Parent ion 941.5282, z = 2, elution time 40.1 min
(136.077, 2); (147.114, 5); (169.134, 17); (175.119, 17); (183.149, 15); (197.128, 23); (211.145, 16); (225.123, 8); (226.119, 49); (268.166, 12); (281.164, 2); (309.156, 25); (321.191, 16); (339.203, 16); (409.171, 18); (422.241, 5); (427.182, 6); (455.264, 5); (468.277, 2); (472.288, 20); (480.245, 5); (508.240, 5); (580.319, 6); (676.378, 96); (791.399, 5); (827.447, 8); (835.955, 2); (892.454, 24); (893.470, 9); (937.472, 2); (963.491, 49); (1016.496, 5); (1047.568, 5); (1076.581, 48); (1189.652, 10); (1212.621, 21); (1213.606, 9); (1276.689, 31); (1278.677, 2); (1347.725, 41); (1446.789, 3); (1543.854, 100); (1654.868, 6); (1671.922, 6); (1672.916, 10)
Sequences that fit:
1. LPQPVASLLATDGFPISR (99%)
Mods: none
Theoretical neutral mass: 1881.0360 Da
Precursor error: +3.1 ppm
Backbone bonds with an ion: 13 of 17
Observed mass: 1881.042 Da
Order taken from the database: L1-P2, G13-F14, P15-S17
Fragment matches: 175.119 (y1), 472.288 (y4), 676.378 (y6), 791.399 (y7), 892.454 (y8), 963.491 (y9), 1076.581 (y10), 1189.652 (y11), 1276.689 (y12), 1347.725 (y13), 1446.789 (y14), 1543.854 (y15), 1671.922 (y16), 211.145 (b2), 339.203 (b3), 455.264 (y4-NH3), 1654.868 (y16-NH3), 827.447 (y16-H2O^2+), 321.191 (b3-H2O), 183.149 (a2), 169.134 (int. PV-CO), 197.128 (int. PV), 226.119 (int. PQ), 268.166 (int. PVA), 422.241 (int. PQPV), 1672.916 (y16 isotope)

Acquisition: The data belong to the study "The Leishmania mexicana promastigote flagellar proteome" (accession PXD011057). Organism of origin: Leishmania mexicana MHOM/GT/2001/U1103. Experimental condition: run type: fraction series; time: promastigote stage; material: deflagellated cell bodies; extract: detergent-soluble (1% octylglucoside supernatant); fraction: gel slice 3. Peptides were produced with trypsin as the protease. These spectra were measured on Q Exactive.